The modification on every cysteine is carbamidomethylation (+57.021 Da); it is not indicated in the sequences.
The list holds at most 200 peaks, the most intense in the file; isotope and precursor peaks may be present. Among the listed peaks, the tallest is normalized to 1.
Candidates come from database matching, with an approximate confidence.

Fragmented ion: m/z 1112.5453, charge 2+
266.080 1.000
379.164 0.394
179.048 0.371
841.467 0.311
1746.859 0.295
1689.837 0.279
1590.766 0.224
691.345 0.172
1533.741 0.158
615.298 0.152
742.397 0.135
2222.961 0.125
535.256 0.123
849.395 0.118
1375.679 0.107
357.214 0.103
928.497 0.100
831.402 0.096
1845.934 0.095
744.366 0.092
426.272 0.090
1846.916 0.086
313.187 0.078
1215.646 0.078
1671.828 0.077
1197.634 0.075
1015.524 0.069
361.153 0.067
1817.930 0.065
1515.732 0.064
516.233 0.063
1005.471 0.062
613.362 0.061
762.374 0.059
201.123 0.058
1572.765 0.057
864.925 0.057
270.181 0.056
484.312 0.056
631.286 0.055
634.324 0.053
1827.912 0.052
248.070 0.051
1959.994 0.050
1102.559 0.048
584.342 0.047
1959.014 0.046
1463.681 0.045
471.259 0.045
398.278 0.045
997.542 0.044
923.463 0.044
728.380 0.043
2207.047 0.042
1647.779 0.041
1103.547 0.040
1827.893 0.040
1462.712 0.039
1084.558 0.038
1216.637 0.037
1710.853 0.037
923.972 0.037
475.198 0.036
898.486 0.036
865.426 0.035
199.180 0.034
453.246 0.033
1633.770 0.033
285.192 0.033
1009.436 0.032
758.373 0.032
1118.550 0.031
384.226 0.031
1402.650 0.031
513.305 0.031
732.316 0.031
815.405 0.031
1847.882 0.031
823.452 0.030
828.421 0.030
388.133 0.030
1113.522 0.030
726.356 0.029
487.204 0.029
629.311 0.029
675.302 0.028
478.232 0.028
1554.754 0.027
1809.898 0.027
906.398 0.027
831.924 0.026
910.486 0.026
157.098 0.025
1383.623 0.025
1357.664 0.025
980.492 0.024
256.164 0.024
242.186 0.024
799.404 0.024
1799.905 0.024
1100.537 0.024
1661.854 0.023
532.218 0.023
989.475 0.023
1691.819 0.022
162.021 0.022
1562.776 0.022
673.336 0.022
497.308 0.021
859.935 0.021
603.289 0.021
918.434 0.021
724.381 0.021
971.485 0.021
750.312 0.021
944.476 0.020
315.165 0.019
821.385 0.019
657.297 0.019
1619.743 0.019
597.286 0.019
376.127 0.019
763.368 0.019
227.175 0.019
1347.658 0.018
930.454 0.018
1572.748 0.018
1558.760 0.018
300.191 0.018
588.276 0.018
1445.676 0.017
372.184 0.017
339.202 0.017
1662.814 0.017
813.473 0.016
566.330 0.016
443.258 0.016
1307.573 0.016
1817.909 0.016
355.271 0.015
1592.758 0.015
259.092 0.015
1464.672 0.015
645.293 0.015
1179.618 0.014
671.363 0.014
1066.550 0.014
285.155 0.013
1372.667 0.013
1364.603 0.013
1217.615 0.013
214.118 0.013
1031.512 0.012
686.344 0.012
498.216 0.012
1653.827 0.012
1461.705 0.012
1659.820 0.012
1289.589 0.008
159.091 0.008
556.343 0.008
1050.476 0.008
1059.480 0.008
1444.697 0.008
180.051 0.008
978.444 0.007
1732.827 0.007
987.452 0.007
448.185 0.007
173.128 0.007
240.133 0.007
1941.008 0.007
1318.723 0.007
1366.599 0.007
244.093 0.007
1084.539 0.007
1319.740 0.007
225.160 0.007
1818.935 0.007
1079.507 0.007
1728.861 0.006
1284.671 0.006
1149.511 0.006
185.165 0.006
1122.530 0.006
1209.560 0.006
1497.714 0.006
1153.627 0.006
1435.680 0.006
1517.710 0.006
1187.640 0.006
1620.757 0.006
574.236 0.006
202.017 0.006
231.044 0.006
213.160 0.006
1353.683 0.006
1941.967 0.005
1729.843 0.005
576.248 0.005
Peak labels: 179.048 y_1 +C | 266.080 y_2 +S | 379.164 y_3 +I | 478.232 y_4 +V | 535.256 y_5 +G | 634.324 y_6 +V | 691.345 y_7 +G | 762.374 y_8 +A | 1009.436 y_10 +CS | 1122.530 y_11 +L | 1209.560 y_12 +S | 1383.623 y_14 +SS | 227.175 b_2 +IL | 355.271 b_3 +K | 484.312 b_4 +E | 613.362 b_5 +E | 742.397 b_6 +E | 841.467 b_7 +V | 928.497 b_8 +S | 1015.524 b_9 +S | 1102.559 b_10 +S | 1215.646 b_11 +L | 1375.679 b_12 +C | 1462.712 b_13 +S | 1533.741 b_14 +A | 1590.766 b_15 +G | 1689.837 b_16 +V | 1746.859 b_17 +G | 1845.934 b_18 +V | 923.463 b_18^2 | 1959.014 b_19 +I | 248.070 y_2-18 | 361.153 y_3-18 | 673.336 y_7-18 | 744.366 y_8-18 | 831.402 y_9-18 | 724.381 b_6-18 | 823.452 b_7-18 | 910.486 b_8-18 | 1084.558 b_10-18 | 1197.634 b_11-18 | 1357.664 b_12-18 | 1444.697 b_13-18 | 1445.676 b_13-17 | 1515.732 b_14-18 | 758.373 b_14-18^2 | 1572.765 b_15-18 | 1671.828 b_16-18 | 1728.861 b_17-18 | 1729.843 b_17-17 | 864.925 b_17-18^2 | 1827.912 b_18-18 | 1941.008 b_19-18 | 1941.967 b_19-17 | 971.485 b_19-17^2 | 199.180 a_2 | 813.473 a_7 | 1562.776 a_15 | 1817.930 a_18 | 1103.547 precursor-18^2 | 157.098 GV internal | 173.128 SL-28 internal | 185.165 VI-28 internal | 201.123 SL internal | 213.160 VI internal | 214.118 GVG internal | 242.186 LK internal | 256.164 VGV internal | 259.092 EE internal | 270.181 GVI internal | 285.155 AGVG internal | 300.191 VIS internal | 313.187 GVGV internal | 315.165 SAGV internal | 357.214 GVIS internal | 376.127 CSAG internal | 388.133 EEE internal | 448.185 SSLC internal | 487.204 EEEV internal | 516.233 KEEE internal | 180.051 y_1 isotope | 865.426 b_17-18^2 isotope | 923.972 b_18^2 isotope | 1818.935 a_18 isotope
Matches:
1) ILKEEEVSSSLCSAGVGVISC, probability 99%
Mods: only the fixed ones
Theoretical neutral mass: 2223.0763 Da
Error: -0.1 ppm
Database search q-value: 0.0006
Cleavage: one end was not made by the enzyme
Stretches of unproven order: none

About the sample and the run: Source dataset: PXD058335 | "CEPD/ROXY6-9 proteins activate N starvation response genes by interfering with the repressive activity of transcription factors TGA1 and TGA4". Source species: Arabidopsis thaliana. Recorded for this sample: strain: Col-0; material: root; treatment: biotin 150 µM, 1 h; extract: streptavidin pull-down of biotinylated proteins. Proteins were subjected to digestion with trypsin. Measurements were performed with Q Exactive HF as the instrument. Where isotope peaks gave a fragment's charge, it was converted to its singly charged m/z.